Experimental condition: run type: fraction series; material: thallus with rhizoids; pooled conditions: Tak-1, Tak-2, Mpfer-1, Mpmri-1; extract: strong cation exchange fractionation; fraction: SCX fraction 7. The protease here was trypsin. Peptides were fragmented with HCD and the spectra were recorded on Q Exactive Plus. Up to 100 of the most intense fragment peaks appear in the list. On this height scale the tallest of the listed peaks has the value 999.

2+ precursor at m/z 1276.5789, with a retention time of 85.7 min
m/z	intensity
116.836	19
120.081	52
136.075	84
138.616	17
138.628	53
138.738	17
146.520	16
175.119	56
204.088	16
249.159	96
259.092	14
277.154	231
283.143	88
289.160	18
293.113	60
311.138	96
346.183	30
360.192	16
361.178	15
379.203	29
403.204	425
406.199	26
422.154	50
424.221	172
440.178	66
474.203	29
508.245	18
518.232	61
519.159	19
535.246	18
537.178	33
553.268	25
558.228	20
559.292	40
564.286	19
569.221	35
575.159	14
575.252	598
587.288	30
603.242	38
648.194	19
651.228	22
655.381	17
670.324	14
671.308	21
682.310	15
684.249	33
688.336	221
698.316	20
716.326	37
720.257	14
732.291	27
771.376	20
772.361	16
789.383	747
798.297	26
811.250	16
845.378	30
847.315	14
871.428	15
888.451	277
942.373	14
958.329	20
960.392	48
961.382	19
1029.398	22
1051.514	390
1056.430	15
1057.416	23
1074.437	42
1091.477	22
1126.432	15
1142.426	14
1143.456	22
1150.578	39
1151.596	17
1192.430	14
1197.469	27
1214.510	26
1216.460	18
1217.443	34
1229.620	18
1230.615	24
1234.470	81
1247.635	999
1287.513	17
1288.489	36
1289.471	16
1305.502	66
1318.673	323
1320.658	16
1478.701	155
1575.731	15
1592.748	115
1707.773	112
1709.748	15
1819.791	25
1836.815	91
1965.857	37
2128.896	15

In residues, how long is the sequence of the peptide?
22 amino acid residues.

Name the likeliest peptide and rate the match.
LYFYEEDNC[Carbamidomethyl]APVYVTIGDGGNR (almost certain, 99%)

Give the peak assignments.
120.081 is imm(F); 136.075 is imm(Y); 175.119 is y1; 249.159 is a2; 259.092 is EE internal; 277.154 is b2; 283.143 is YF-CO internal; 289.160 is y2; 293.113 is YE internal; 311.138 is YF internal; 346.183 is y3; 360.192 is PVY internal; 403.204 is y4; 422.154 is YEE internal; 424.221 is b3; 440.178 is FYE internal; 474.203 is YFY internal; 518.232 is y5; 537.178 is YEED internal; 558.228 is y6-NH3; 559.292 is a4; 569.221 is FYEE internal; 575.252 is y6; 587.288 is b4; 603.242 is YFYE internal; 670.324 is y7-H2O; 671.308 is y7-NH3; 688.336 is y7; 698.316 is b5-H2O; 716.326 is b5; 771.376 is y8-H2O; 772.361 is y8-NH3; 789.383 is y8; 845.378 is b6; 871.428 is y9-NH3; 888.451 is y9; 960.392 is b7; 1051.514 is y10; 1056.430 is b8-H2O; 1057.416 is b8-NH3; 1074.437 is b8; 1150.578 is y11; 1216.460 is b9-H2O; 1217.443 is b9-NH3; 1229.620 is y12-H2O; 1230.615 is y12-NH3; 1234.470 is b9; 1247.635 is y12; 1288.489 is b10-NH3; 1305.502 is b10; 1318.673 is y13; 1478.701 is y14; 1575.731 is y15-NH3; 1592.748 is y15; 1707.773 is y16; 1819.791 is y17-NH3; 1836.815 is y17; 1965.857 is y18